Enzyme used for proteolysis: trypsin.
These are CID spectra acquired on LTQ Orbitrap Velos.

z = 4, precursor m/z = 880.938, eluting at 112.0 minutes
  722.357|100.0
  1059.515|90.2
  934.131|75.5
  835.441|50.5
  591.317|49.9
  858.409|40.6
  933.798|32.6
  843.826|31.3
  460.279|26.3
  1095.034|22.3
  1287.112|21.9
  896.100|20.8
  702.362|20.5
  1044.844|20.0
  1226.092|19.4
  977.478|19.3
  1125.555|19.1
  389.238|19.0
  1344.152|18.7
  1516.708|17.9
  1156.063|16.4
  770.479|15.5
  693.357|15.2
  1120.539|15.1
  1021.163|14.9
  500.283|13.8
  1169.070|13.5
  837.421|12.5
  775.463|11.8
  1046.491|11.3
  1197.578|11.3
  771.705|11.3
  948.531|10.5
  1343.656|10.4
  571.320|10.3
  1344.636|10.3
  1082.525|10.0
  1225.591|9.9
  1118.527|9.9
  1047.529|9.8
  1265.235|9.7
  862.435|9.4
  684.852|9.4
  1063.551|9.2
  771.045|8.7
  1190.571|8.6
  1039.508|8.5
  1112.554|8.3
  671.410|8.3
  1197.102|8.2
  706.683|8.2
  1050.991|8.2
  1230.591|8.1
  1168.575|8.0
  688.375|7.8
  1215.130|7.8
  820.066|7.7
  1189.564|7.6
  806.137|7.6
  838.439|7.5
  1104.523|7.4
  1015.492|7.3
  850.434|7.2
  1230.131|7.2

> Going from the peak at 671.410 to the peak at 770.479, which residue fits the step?
The two peaks differ by 99.069; this matches valine (V), residue mass 99.068.

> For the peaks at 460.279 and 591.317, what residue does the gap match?
With a residue mass of 131.040, methionine (M) matches the gap of 131.038.

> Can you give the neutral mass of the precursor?
3519.723 Da, the result of (m/z minus 1.00728) times 4.

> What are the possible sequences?
GKGLTTLVGDEGGFAPSLASHDEAFDLLMMAIEK (prob. 0.99)

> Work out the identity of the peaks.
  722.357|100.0 [y6]
  1059.515|90.2 [y19 2+]
  934.131|75.5 [b28 3+ iso1]
  835.441|50.5 [y7]
  591.317|49.9 [y5]
  858.409|40.6 [b26 3+]
  933.798|32.6 [b28 3+]
  843.826|31.3 [none]
  460.279|26.3 [y4]
  1095.034|22.3 [y20 2+]
  1287.112|21.9 [b26 2+]
  896.100|20.8 [b27 3+]
  702.362|20.5 [b15 2+]
  1044.844|20.0 [b31 3+]
  1226.092|19.4 [y23 2+ iso1]
  977.478|19.3 [b29 3+]
  1125.555|19.1 [b33 3+]
  389.238|19.0 [y3]
  1344.152|18.7 [b27 2+ iso1]
  1516.708|17.9 [none]
  1156.063|16.4 [b24 2+]
  770.479|15.5 [b8]
  693.357|15.2 [b15-H2O 2+]
  1120.539|15.1 [b23 2+]
  1021.163|14.9 [b30 3+]
  500.283|13.8 [none]
  1169.070|13.5 [y21 2+ iso1]
  837.421|12.5 [none]
  775.463|11.8 [none]
  1046.491|11.3 [none]
  1197.578|11.3 [none]
  771.705|11.3 [none]
  948.531|10.5 [y8]
  1343.656|10.4 [b27 2+]
  571.320|10.3 [none]
  1344.636|10.3 [none]
  1082.525|10.0 [b32 3+]
  1225.591|9.9 [y23 2+]
  1118.527|9.9 [none]
  1047.529|9.8 [none]
  1265.235|9.7 [none]
  862.435|9.4 [none]
  684.852|9.4 [none]
  1063.551|9.2 [y9]
  771.045|8.7 [b24 3+]
  1190.571|8.6 [none]
  1039.508|8.5 [none]
  1112.554|8.3 [y32 3+]
  671.410|8.3 [b7]
  1197.102|8.2 [none]
  706.683|8.2 [y19 3+]
  1050.991|8.2 [y19-NH3 2+]
  1230.591|8.1 [none]
  1168.575|8.0 [y21 2+]
  688.375|7.8 [none]
  1215.130|7.8 [none]
  820.066|7.7 [b25 3+]
  1189.564|7.6 [none]
  806.137|7.6 [none]
  838.439|7.5 [none]
  1104.523|7.4 [none]
  1015.492|7.3 [none]
  850.434|7.2 [none]
  1230.131|7.2 [none]